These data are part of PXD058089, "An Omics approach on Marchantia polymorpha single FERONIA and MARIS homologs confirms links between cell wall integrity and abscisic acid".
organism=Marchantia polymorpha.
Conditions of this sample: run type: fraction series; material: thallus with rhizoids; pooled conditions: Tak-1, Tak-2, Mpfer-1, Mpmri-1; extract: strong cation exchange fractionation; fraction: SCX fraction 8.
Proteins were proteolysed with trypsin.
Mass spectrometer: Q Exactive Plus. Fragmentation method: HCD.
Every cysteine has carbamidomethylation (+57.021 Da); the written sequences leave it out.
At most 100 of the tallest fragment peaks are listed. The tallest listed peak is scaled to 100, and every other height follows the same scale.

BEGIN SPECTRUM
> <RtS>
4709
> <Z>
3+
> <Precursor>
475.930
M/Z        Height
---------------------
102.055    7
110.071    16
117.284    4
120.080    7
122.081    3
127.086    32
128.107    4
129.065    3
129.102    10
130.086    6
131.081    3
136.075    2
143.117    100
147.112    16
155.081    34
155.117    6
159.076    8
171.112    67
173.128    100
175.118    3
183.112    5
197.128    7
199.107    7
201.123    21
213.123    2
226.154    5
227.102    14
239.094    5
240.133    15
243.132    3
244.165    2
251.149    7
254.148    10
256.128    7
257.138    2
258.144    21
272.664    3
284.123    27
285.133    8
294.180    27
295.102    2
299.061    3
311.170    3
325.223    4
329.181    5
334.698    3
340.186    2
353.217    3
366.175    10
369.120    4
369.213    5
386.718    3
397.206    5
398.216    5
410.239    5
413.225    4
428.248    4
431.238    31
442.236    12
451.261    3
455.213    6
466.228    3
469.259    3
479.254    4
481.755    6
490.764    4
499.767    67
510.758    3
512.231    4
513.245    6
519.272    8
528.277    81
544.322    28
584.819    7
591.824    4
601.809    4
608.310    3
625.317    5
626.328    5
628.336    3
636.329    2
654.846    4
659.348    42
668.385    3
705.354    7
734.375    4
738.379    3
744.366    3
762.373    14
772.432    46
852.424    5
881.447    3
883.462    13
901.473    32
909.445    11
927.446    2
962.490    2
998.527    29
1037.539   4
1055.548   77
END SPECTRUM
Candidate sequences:
1. VASIGPELDLHFK [confident]
Modifications: none | Chemical formula: C66H104N16O19 | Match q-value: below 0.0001 | Source protein: NADH dehydrogenase [ubiquinone] iron-sulfur protein 1, mitochondrial (AXG93_2423s1290, A0A176VNQ2) | Protein positions: 513-525 | Species: Marchantia polymorpha | Observed mass: 1424.768 Da
Marked peaks:
  102.055 imm E
  110.071 imm H
  120.080 imm F
  127.086 internal-GP-CO
  129.102 y1-H2O
  130.086 y1-NH3
  131.081 internal-AS-CO
  143.117 a2
  147.112 y1
  155.081 internal-GP
  159.076 internal-AS
  171.112 b2
  173.128 internal-SI-CO
  183.112 internal-SI-H2O
  199.107 internal-PE-CO
  201.123 internal-SI
  227.102 internal-PE
  240.133 b3-H2O
  243.132 internal-EL
  251.149 internal-LH
  257.138 internal-HF-CO
  258.144 b3
  272.664 y4(2+)
  284.123 internal-GPE
  285.133 internal-HF
  294.180 y2
  329.181 internal-ASIG
  340.186 internal-PEL
  353.217 b4-H2O
  366.175 internal-DLH
  386.718 y6(2+)
  397.206 internal-IGPE
  398.216 internal-LHF
  410.239 b5-H2O
  413.225 y3-H2O
  428.248 b5
  431.238 y3
  442.236 y7-H2O(2+)
  455.213 internal-PELD
  490.764 y8-H2O(2+)
  499.767 y8(2+)
  513.245 internal-DLHF
  519.272 y9-H2O(2+)
  528.277 y9(2+)
  544.322 y4
  584.819 y10(2+)
  628.336 y11(2+)
  636.329 b7-H2O
  654.846 y12-H2O(2+)
  659.348 y5
  705.354 internal-PELDLH
  772.432 y6
  883.462 y7-H2O
  901.473 y7
  998.527 y8
  1037.539 y9-H2O
  1055.548 y9